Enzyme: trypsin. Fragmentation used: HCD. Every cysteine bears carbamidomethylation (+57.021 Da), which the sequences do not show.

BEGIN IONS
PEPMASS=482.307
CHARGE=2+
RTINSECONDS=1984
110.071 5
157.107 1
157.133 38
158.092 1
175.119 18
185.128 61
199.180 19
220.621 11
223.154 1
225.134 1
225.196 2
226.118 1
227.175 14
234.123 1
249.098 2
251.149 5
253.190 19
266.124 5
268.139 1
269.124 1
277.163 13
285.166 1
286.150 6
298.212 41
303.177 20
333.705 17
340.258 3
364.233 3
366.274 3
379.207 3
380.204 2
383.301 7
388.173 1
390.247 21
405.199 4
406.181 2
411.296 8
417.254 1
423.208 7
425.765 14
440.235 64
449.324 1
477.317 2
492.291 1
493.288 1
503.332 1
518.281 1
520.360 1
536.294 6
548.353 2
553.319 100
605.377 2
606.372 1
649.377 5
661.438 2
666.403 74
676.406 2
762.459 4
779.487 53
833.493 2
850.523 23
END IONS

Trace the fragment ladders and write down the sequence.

Precursor m/z = 482.307, charge = 2+, neutral mass = 962.599 Da.

y series from the C-terminal end, starting value H2O + H+ (19.018):
y1 175.119: +156.101 = R
y2 303.177: +128.058 = Q
y3 440.235: +137.058 = H
y4 553.319: +113.084 = L/I
y5 666.403: +113.084 = L/I
y6 779.487: +113.084 = L/I
y7 850.523: +71.036 = A
The whole peptide (MH+) lies 113.08 above the last y ion, matching L/I

The b-ion series, read from the N-terminus, with a start of 1.007 (one proton):
b2 185.128: +184.121 = a gap (could be A + L/I, in either order)
b3 298.212: +113.084 = L/I
b4 411.296: +113.084 = L/I
b6 661.438: +250.142 = a gap (could be H + L/I, in either order)
Beyond the last b ion, up to the whole peptide (MH+, less water): 284.16 = a gap (could be Q + R, in either order)

Assigned peptide IALLLHQR, theoretical mass 962.603 Da. The mass differences alone cannot distinguish L from I.

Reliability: confident, 99%
Peaks accounted for:
| m/z | ion |
|---|---|
| 553.32 | y4 |
| 666.40 | y5 |
| 440.24 | y3 |
| 185.13 | b2 |
| 779.49 | y6 |
| 298.21 | b3 |
| 157.13 | a2 |
| 850.52 | y7 |
| 390.25 | y6^2+ |
| 303.18 | y2 |
| 199.18 | internal LL-28 |
| 175.12 | y1 |
| 333.71 | y5^2+ |
| 227.18 | internal LL |
| 425.77 | y7^2+ |
| 277.16 | y4^2+ |
| 411.30 | b4 |
| 423.21 | y3-17 |
| 383.30 | a4 |
| 286.15 | y2-17 |
| 536.29 | y4-17 |
| 251.15 | internal LH |
| 649.38 | y5-17 |
| 110.07 | imm H |
| 266.12 | internal HQ |
| 762.46 | y6-17 |
| 364.23 | internal LLH |
| 340.26 | internal LLL |
| 379.21 | internal LHQ |
| 833.49 | y7-17 |
| 477.32 | internal LLLH |
| 661.44 | b6 |
| 158.09 | y1-17 |
| 417.25 | y7-17^2+ |
| 492.29 | internal LLHQ |
| 285.17 | y2-18 |
| 223.15 | internal LH-28 |
| 157.11 | y1-18 |